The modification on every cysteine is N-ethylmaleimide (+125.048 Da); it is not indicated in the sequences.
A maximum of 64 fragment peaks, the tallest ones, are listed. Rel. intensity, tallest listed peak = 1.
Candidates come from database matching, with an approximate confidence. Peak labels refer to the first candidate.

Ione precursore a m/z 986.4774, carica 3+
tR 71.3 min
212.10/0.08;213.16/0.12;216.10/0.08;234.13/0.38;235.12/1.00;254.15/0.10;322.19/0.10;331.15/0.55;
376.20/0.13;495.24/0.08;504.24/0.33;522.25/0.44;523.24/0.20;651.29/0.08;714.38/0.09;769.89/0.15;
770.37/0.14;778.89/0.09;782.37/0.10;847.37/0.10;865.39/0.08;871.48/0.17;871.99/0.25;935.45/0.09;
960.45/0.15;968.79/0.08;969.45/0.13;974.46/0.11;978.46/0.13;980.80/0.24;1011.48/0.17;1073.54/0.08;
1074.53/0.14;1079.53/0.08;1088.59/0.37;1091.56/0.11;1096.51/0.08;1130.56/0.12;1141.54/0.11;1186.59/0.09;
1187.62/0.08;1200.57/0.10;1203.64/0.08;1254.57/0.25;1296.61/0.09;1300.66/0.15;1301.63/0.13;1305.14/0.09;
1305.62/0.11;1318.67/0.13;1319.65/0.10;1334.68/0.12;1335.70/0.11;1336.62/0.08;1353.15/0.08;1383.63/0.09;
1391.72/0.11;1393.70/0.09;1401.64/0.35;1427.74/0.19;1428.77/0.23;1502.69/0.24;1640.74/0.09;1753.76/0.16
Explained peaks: {"y2": 322.19, "y5": 782.37, "y7": 1011.48, "y9": 1254.57, "y10": 1401.64, "y11": 1502.69, "y13": 1753.76, "y21++": 1305.14, "b2": 235.12, "b8": 865.39, "b9": 978.46, "b10": 1091.56, "b12": 1318.67, "b14++": 778.89, "y3-H2O": 522.25, "y3-NH3": 523.24, "y4-H2O": 651.29, "y10-H2O": 1383.63, "y21-NH3++": 1296.61, "y22-H2O++": 1353.15, "b3-H2O": 331.15, "b8-H2O": 847.37, "b9-H2O": 960.45, "b10-H2O": 1073.54, "b10-NH3": 1074.53, "b11-NH3": 1187.62, "b12-H2O": 1300.66, "b12-NH3": 1301.63, "b14-H2O++": 769.89, "b14-NH3++": 770.37, "b19-H2O++": 1079.53, "b21-H2O++": 1200.57, "prec-NH3+++": 980.80, "PN internal": 212.10}
Peptide call: HPNGTQETILLNHTFNETQIEW(+31.99)FR
Confidence: 0.85
Could also be: anything else (0.15)
Mods: dioxidation on W22; Formula: C131H193N37O42; Theoretical neutral mass: 2956.4104 Da; Backbone bonds with an ion: 13 of 23; Protein match: Aconitate hydratase, mitochondrial (Aco2, Q9ER34); Position in protein: 744-767; Species: Rattus norvegicus; Measured neutral mass: 2956.410 Da; Stretches of unproven order: H1-P2, G4-T8, N16-E17, T18-Q19, I20-W22, F23-R24

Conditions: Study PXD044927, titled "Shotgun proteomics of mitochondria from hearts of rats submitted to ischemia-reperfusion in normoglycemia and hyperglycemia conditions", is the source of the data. Sample from Rattus norvegicus. Recorded for this sample: material: cardiac mitochondria; treatment: ex vivo ischemia-reperfusion; medium: hyperglycemic Krebs-Henseleit buffer. Protease: trypsin. Instrument = Q Exactive HF.